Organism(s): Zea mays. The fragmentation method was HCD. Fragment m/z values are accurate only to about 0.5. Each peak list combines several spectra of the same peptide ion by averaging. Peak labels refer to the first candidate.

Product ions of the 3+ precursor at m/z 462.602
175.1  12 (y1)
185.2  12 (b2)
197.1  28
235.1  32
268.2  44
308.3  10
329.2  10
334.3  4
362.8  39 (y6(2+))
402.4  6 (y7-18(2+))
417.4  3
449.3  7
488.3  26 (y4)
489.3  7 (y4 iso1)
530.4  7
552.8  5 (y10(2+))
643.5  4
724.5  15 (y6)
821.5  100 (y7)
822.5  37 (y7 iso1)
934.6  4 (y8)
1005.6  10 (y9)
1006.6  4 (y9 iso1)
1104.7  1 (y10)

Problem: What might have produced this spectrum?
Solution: LAPVAIPHVDTPR (near certain)